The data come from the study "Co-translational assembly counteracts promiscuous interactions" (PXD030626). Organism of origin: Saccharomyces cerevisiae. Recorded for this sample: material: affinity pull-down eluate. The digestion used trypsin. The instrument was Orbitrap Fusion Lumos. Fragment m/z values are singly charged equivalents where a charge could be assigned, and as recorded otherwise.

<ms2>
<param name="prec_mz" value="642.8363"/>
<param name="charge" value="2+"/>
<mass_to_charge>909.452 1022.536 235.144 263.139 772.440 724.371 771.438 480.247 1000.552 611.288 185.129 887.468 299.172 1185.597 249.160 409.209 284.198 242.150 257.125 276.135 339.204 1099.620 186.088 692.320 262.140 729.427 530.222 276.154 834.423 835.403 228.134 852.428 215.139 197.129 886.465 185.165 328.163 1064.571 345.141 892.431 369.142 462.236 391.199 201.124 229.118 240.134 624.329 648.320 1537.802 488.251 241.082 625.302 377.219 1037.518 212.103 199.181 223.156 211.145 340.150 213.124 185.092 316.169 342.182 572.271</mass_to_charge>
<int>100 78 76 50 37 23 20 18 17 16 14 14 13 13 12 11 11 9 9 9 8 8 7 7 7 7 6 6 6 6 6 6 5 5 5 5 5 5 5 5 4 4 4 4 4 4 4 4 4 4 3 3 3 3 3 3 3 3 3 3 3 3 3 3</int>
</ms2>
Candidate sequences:
* VYIGQLMAFDK | confident, 99%
Elemental formula: C60H93N13O16S; Precursor mass error: -0.3 ppm; Precursor neutral mass: 1283.658 Da; Order not shown by the fragments: D10-K11
Fragment assignments: 186.088 (internal-GQ), 235.144 (a2), 242.150 (internal-QL), 262.140 (y2), 263.139 (b2), 299.172 (internal-IGQ), 316.169 (internal-LMA), 391.199 (y3-H2O), 409.209 (y3), 462.236 (y4-H2O), 480.247 (y4), 611.288 (y5), 724.371 (y6), 834.423 (y7-H2O), 835.403 (y7-NH3), 852.428 (y7), 892.431 (y8-NH3), 909.452 (y8), 1022.536 (y9), 1185.597 (y10)